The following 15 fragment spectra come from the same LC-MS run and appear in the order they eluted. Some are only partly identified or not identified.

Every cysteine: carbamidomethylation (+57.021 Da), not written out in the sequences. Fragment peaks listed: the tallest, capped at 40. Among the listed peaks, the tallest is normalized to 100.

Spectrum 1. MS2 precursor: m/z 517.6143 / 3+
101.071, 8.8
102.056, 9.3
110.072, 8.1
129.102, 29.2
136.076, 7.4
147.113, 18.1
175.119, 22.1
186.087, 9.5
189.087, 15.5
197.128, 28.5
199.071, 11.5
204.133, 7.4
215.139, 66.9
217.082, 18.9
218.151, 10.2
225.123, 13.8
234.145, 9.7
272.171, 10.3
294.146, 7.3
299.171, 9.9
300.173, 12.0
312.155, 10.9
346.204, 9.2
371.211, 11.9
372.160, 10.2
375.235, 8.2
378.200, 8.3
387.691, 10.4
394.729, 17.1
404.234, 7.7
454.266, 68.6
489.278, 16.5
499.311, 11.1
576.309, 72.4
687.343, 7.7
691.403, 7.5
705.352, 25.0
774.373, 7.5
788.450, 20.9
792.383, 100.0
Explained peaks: 175.12 -> y1 +R | 691.40 -> y6 | 346.20 -> y6^2+ | 788.45 -> y7 +P | 394.73 -> y7^2+ | 189.09 -> b2 +TS | 110.07 -> imm H
Putative IDs:
  TSVSSVTTPPPHGKR - 90%

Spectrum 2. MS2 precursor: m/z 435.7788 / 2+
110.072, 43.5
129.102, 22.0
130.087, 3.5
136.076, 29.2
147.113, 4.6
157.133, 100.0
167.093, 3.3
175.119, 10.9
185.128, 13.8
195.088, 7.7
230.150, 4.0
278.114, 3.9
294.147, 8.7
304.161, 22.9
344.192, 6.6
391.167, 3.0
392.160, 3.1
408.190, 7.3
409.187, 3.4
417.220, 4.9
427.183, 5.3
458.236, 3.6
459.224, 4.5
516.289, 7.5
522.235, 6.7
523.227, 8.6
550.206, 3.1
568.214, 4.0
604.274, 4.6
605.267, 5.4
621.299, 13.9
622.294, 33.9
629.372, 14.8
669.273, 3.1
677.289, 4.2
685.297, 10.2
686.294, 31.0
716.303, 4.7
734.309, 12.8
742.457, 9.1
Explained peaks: 175.12 -> y1 +R | 417.22 -> y4 +AGN | 516.29 -> y5 +V | 629.37 -> y6 +L | 742.46 -> y7 +L
Putative IDs:
  KLLVAGNR - 90%

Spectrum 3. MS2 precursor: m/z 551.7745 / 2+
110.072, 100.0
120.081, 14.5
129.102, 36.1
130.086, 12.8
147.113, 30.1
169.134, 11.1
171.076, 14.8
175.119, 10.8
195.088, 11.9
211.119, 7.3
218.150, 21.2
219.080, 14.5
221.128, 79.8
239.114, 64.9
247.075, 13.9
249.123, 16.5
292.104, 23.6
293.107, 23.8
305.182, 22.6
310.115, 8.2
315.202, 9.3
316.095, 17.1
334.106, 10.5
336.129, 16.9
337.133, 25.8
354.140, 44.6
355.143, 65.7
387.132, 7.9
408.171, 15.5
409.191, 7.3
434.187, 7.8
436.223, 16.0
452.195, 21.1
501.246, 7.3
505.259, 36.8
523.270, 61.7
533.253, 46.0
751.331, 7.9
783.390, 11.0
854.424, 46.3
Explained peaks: 147.11 -> y1 +K | 783.39 -> y6 | 854.42 -> y7 +A | 501.25 -> y8^2+ +F | 249.12 -> b2 +TF | 129.10 -> y1-H2O | 130.09 -> y1-NH3 | 221.13 -> a2 | 120.08 -> imm F
Putative IDs:
  TFAEDKTYK - 99%

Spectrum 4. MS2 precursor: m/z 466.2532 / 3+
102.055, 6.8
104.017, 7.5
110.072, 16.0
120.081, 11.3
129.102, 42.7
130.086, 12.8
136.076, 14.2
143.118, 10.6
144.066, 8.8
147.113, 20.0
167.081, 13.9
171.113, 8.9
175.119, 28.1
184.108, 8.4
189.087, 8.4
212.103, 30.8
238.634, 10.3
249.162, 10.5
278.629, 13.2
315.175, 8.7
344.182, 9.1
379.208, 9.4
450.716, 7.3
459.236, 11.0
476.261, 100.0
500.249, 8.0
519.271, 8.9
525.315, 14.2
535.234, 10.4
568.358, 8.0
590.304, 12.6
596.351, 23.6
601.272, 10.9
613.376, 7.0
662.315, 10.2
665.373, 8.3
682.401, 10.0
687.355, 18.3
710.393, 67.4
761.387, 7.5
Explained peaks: 175.12 -> y1 +R | 379.21 -> y3 +GF | 476.26 -> y4 +P | 238.63 -> y4^2+ | 590.30 -> y5 +N | 687.36 -> y6 +P | 344.18 -> y6^2+ | 315.18 -> b3 +ASR | 525.32 -> b5 +PI | 596.35 -> b6 +A | 710.39 -> b7 +N | 459.24 -> y4-NH3 | 568.36 -> a6 | 682.40 -> a7 | 184.11 -> int. NP-CO | 212.10 -> int. NP | 120.08 -> imm F
Putative IDs:
  ASRPIANPNPGFR - 99%

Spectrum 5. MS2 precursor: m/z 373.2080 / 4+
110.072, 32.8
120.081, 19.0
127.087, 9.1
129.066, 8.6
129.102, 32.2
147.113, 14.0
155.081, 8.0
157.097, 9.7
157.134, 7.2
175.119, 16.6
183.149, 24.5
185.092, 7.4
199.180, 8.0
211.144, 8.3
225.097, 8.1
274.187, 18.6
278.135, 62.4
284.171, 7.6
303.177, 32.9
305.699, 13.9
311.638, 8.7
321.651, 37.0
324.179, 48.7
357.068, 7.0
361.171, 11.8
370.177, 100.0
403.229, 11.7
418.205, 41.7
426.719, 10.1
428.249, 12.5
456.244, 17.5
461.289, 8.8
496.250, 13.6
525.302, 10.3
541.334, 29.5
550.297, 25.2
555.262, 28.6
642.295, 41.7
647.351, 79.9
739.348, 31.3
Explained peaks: 175.12 -> y1 +R | 303.18 -> y3 +AG | 418.21 -> y4 +D | 555.26 -> y5 +H | 278.14 -> y5^2+ | 642.30 -> y6 +S | 321.65 -> y6^2+ | 739.35 -> y7 +P | 370.18 -> y7^2+ | 426.72 -> y8^2+ +L | 541.33 -> b5 | 361.17 -> y7-H2O^2+ | 127.09 -> int. GP-CO | 129.07 -> int. AG | 155.08 -> int. GP | 157.10 -> int. PS-CO | 183.15 -> int. PL-CO | 185.09 -> int. PS | 211.14 -> int. PL | 225.10 -> int. SH | 428.25 -> int. KELG | 110.07 -> imm H
Putative IDs:
  LKELGPLPSHDAGR - 98%

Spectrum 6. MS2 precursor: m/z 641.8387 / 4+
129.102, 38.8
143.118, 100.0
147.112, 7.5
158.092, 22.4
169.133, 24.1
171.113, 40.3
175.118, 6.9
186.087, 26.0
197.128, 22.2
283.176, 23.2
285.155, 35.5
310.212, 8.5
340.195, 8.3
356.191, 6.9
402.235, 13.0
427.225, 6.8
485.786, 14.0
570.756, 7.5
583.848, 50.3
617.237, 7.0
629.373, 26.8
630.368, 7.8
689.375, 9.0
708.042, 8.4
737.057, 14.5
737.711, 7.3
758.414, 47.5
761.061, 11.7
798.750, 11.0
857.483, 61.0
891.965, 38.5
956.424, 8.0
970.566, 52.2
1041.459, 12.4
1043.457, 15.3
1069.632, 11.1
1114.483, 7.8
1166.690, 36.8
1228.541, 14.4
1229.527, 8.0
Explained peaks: 147.11 -> y1 +K | 402.24 -> y4 +PGT | 629.37 -> y6 +AR | 758.41 -> y7 +E | 857.48 -> y8 +V | 970.57 -> y9 +L | 485.79 -> y9^2+ | 1069.63 -> y10 +V | 1166.69 -> y11 +P | 583.85 -> y11^2+ | 891.97 -> y17^2+ | 708.04 -> y21^3+ | 737.06 -> y22^3+ +S | 798.75 -> y24^3+ +NA | 171.11 -> b2 +AV | 285.16 -> b3 +N | 356.19 -> b4 +A | 129.10 -> y1-H2O | 143.12 -> a2 | 158.09 -> int. NA-CO | 169.13 -> int. PV-CO | 186.09 -> int. NA | 197.13 -> int. PV | 283.18 -> int. PGK | 310.21 -> int. PVL | 340.20 -> int. GPGK | 617.24 -> int. PSDTSE
Putative IDs:
  AVNASGPGKPSDTSEPVLVEARPGTK - 99%

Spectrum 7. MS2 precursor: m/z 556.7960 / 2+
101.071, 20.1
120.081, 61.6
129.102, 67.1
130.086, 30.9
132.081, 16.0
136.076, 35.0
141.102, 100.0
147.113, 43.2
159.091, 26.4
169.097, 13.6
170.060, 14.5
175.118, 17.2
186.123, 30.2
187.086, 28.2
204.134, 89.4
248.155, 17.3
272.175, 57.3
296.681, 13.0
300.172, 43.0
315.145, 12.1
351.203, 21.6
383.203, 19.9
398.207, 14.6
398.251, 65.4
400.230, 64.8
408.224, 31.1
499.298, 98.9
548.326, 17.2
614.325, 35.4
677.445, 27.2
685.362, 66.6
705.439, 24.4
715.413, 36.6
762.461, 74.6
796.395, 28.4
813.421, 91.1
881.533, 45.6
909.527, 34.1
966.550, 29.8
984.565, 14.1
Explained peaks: 175.12 -> y1 +R | 400.23 -> y4 +PAG | 499.30 -> y5 +V | 614.33 -> y6 +D | 685.36 -> y7 +A | 813.42 -> y8 +Q | 300.17 -> b2 +LW | 383.20 -> y4-NH3 | 796.40 -> y8-NH3 | 398.21 -> y8-H2O^2+ | 272.18 -> a2 | 101.07 -> imm Q | 159.09 -> imm W
Putative IDs:
  LWQADVPAGR - 99%
Probably co-isolated: RIQPPLGFGK, charge 2, m/z 556.83; its peaks: 147.11 -> y1 | 204.13 -> y2 | 351.20 -> y3 | 398.25 -> b3 | 408.22 -> y4 | 705.44 -> b6 | 715.41 -> y7 | 762.46 -> b7 | 909.53 -> b8 | 966.55 -> b9

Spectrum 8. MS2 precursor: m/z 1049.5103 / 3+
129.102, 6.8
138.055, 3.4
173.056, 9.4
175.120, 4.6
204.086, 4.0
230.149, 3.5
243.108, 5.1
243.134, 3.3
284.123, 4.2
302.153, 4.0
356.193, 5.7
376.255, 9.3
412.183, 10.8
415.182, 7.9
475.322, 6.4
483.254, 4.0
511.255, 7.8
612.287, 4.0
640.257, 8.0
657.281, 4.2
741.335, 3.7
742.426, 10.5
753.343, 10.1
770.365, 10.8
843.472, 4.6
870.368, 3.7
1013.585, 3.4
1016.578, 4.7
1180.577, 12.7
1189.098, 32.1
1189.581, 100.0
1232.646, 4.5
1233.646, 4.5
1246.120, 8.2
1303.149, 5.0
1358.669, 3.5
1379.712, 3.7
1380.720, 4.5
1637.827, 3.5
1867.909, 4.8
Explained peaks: 376.26 -> y3 +TKK | 475.32 -> y4 +V | 1016.58 -> y9 | 1232.65 -> y11 +TD | 1379.71 -> y12 +F | 173.06 -> b2 +GD | 415.18 -> b4 +EL | 657.28 -> b6 +QN | 770.37 -> b7 +I | 129.10 -> y1-H2O | 1180.58 -> y21-NH3^2+ | 640.26 -> b6-NH3 | 753.34 -> b7-NH3 | 284.12 -> int. PGE | 356.19 -> int. LQN | 412.18 -> int. PGEQ | 1233.65 -> y11 M+1 | 1380.72 -> y12 M+1
Putative IDs:
  GDELQNIPGEQVTEEQFTDEQGNIVTKK - 90%

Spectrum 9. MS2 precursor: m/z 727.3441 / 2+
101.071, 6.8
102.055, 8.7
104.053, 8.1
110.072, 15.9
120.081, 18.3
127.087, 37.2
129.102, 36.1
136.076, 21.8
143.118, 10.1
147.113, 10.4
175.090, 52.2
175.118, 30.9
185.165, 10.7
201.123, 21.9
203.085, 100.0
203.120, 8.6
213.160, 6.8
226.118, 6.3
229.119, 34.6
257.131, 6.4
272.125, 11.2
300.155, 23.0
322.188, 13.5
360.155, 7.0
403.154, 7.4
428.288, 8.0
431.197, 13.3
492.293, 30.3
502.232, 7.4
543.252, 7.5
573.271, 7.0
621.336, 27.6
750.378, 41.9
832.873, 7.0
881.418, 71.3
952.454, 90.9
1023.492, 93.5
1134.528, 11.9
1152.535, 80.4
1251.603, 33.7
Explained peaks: 175.12 -> y1 +R | 322.19 -> y2 +F | 492.29 -> y4 +GI | 621.34 -> y5 +E | 750.38 -> y6 +E | 881.42 -> y7 +M | 952.45 -> y8 +A | 1023.49 -> y9 +A | 1152.54 -> y10 +E | 1251.60 -> y11 +V | 203.09 -> b2 +AM | 431.20 -> b4 +VE | 502.23 -> b5 +A | 573.27 -> b6 +A | 1134.53 -> y10-H2O | 175.09 -> a2 | 201.12 -> int. VE-CO | 229.12 -> int. VE | 272.13 -> int. EAA | 300.16 -> int. VEA | 102.06 -> imm E | 104.05 -> imm M | 120.08 -> imm F
Putative IDs:
  AMVEAAMEEGIFR - 99%

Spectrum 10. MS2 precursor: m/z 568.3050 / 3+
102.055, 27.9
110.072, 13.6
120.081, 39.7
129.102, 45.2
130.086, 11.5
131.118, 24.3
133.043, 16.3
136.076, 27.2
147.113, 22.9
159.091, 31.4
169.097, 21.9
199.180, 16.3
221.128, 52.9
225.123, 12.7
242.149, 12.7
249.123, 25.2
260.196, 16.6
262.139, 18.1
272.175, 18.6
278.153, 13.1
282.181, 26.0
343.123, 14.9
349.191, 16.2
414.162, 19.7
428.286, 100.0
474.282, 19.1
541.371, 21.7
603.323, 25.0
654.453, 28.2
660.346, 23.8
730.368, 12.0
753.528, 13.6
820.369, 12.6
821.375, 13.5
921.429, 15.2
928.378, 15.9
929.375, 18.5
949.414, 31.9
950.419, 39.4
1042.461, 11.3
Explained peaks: 147.11 -> y1 +K | 278.15 -> y2 +M | 349.19 -> y3 +A | 242.15 -> b2 +LQ | 129.10 -> y1-H2O | 130.09 -> y1-NH3 | 225.12 -> b2-NH3 | 110.07 -> imm H | 136.08 -> imm Y | 159.09 -> imm W
Putative IDs:
  LQYLTHADWIIAMK - 90%
Probably co-isolated: RFGLEGCEVLIPALK, charge 3, m/z 567.98; its peaks: 260.20 -> y2 | 428.29 -> y4 | 474.28 -> b4 | 541.37 -> y5 | 603.32 -> b5 | 654.45 -> y6 | 660.35 -> b6 | 753.53 -> y7 | 949.41 -> b8

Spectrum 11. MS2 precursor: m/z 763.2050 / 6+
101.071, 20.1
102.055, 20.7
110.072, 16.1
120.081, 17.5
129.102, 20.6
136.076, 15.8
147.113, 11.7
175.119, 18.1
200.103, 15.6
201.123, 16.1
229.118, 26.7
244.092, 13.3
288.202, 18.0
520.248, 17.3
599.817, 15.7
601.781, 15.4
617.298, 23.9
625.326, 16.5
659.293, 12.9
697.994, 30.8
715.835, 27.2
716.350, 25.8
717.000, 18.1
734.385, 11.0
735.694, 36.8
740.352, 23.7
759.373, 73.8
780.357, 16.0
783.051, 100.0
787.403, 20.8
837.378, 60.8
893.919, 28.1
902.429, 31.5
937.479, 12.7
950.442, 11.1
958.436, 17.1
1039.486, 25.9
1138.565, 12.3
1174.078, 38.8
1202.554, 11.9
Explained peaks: 175.12 -> y1 +R | 617.30 -> y5 | 787.40 -> y7 +AV | 902.43 -> y8 +D | 1039.49 -> y9 +H | 520.25 -> y9^2+ | 1202.55 -> y10 +Y | 601.78 -> y10^2+ | 659.29 -> y11^2+ +D | 715.84 -> y12^2+ +L | 780.36 -> y13^2+ +E | 837.38 -> y14^2+ +N | 893.92 -> y15^2+ +L | 958.44 -> y16^2+ +E | 697.99 -> b18^3+ | 735.69 -> b19^3+ +I | 1138.57 -> b20^2+ +A | 759.37 -> b20^3+ | 1174.08 -> b21^2+ +A | 783.05 -> b21^3+ | 200.10 -> int. AQ | 201.12 -> int. DL-CO | 229.12 -> int. DL | 244.09 -> int. QD | 101.07 -> imm Q | 102.06 -> imm E | 110.07 -> imm H | 120.08 -> imm F | 136.08 -> imm Y
Putative IDs:
  KHEAFESDLAAHQDRVEQIAAIAQELNELDYHDAVNVNDR - 90%

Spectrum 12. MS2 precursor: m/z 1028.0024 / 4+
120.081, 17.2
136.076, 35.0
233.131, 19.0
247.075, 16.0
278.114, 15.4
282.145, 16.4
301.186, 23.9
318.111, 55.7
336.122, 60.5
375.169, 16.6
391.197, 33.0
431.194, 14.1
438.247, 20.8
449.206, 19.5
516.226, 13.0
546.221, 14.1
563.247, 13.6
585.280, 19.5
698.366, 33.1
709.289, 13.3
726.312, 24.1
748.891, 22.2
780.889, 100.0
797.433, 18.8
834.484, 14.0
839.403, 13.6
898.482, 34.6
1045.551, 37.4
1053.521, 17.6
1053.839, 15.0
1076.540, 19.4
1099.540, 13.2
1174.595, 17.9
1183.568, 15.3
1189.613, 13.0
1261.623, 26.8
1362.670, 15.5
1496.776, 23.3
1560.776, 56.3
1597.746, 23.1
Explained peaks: 301.19 -> y3 +GPK | 438.25 -> y4 +H | 585.28 -> y5 +M(ox) | 698.37 -> y6 +L | 797.43 -> y7 +V | 898.48 -> y8 +T | 1045.55 -> y9 +F | 1174.60 -> y10 +E | 1261.62 -> y11 +S | 1362.67 -> y12 +T | 1560.78 -> y14 +PT | 780.89 -> y14^2+ | 336.12 -> b3 +STM(ox) | 449.21 -> b4 +I | 563.25 -> b5 +N | 726.31 -> b6 +Y | 839.40 -> b7 +L | 834.48 -> y8-CH4SO | 1496.78 -> y14-CH4SO | 748.89 -> y14-CH4SO^2+ | 318.11 -> b3-H2O | 431.19 -> b4-H2O | 546.22 -> b5-NH3 | 709.29 -> b6-NH3 | 1597.75 -> b28-NH3^2+ | 278.11 -> int. NY | 375.17 -> int. M(ox)IN | 391.20 -> int. INY | 516.23 -> int. PTTSE | 120.08 -> imm F | 136.08 -> imm Y
Putative IDs:
  STM(ox)INYLLGLEDTRYQLYTGAEPTTSEFTVLM(ox)HGPK - 90%

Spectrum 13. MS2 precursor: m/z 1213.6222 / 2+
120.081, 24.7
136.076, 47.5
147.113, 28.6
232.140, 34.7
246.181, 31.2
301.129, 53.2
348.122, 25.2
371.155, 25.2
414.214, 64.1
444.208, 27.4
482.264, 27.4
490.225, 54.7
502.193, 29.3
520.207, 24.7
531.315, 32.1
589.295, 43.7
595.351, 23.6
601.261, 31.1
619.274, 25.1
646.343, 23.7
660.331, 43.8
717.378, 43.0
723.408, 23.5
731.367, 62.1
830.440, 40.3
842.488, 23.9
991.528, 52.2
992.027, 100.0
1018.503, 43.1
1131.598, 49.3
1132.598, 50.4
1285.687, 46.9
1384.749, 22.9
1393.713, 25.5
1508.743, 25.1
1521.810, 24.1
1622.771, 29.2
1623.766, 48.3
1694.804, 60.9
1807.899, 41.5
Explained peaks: 232.14 -> y2 +GR | 842.49 -> y8 | 1285.69 -> y12 | 1384.75 -> y13 +V | 1521.81 -> y14 +H | 301.13 -> b2 +NW | 414.21 -> b3 +L | 120.08 -> imm F
Putative IDs:
  NWLLFACHVTNEVAQLIQGGR - 90%

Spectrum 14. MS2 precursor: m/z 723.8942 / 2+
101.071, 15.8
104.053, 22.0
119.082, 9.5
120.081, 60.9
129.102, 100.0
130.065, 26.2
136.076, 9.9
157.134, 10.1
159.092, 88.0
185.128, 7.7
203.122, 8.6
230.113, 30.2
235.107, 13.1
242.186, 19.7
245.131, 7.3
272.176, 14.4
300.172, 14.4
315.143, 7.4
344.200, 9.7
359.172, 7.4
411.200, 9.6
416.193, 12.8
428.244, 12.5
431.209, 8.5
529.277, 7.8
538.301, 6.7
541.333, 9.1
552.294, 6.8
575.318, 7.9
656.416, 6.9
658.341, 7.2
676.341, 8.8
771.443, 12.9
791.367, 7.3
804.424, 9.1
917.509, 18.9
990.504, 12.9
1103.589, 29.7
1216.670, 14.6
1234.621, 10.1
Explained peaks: 804.42 -> y6 | 428.24 -> b4 | 129.10 -> y1-H2O | 990.50 -> b9-NH3 | 101.07 -> a1 | 136.08 -> imm Y
Putative IDs:
  QVLSSKYNSHRK - 60%

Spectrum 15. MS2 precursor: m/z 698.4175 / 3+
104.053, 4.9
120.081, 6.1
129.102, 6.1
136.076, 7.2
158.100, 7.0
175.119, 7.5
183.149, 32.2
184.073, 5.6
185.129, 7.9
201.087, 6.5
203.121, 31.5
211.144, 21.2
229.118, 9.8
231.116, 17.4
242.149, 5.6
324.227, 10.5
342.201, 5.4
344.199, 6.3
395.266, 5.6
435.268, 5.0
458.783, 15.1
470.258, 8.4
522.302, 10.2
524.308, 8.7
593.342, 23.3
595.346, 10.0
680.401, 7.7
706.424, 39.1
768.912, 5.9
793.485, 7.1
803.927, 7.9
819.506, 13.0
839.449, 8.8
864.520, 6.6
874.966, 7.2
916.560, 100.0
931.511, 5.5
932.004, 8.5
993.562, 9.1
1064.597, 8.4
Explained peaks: 175.12 -> y1 +R | 435.27 -> y3 +FL | 522.30 -> y4 +S | 593.34 -> y5 +A | 706.42 -> y6 +L | 819.51 -> y7 +I | 916.56 -> y8 +P | 458.78 -> y8^2+ | 229.12 -> b2 +LD | 342.20 -> b3 +L | 470.26 -> b4 +Q | 680.40 -> b6 +PI | 793.49 -> b7 +L | 864.52 -> b8 +A | 993.56 -> b9 +E | 1064.60 -> b10 +A | 183.15 -> int. PI-CO | 185.13 -> int. LA | 201.09 -> int. AE | 211.14 -> int. PI | 242.15 -> int. LQ | 324.23 -> int. PIL | 395.27 -> int. PILA | 524.31 -> int. PILAE | 595.35 -> int. PILAEA | 120.08 -> imm F
Putative IDs:
  LDLQPILAEALPILASFLR - 99%

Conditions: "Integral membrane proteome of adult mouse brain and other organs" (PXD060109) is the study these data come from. Derived from Mus musculus. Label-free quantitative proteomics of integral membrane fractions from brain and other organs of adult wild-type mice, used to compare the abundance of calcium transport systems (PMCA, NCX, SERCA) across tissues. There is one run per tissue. Conditions of this sample: genotype: wild type; material: skeletal muscle; extract: integral membrane fraction (carbonate-extracted); time: adult. Proteins were cut into peptides with trypsin.